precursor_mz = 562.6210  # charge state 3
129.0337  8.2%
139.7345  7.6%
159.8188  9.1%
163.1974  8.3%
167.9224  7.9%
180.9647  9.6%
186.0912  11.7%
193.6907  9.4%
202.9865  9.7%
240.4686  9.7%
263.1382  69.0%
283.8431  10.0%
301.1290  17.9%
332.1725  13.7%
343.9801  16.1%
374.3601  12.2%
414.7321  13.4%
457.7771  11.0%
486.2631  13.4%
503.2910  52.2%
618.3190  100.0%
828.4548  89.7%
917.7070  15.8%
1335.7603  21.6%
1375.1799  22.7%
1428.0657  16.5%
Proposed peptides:
#1 NWDTILDPLDQSLR, 0.90
Chemical formula: C74H116N20O25; Calculated mass: 1684.8420 Da; Intensity explained: 49%; Bond coverage: 4 of 13; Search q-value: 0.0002; Order taken from the database: N1-W2, D3-D7, P8-L9, Q11-R14
Peak annotations:
503.2910 y4
618.3190 y5
828.4548 y7
414.7321 y7²⁺
301.1290 b2
486.2631 y4-NH3

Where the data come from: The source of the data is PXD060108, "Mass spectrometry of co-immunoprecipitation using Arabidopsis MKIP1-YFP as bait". The sample analysed here came from Arabidopsis thaliana. The sample: strain: Col-0; extract: anti-YFP co-immunoprecipitate. The proteins underwent trypsin digestion. MS/MS acquired on Q Exactive. Note that fragments of known charge are reported as if singly charged.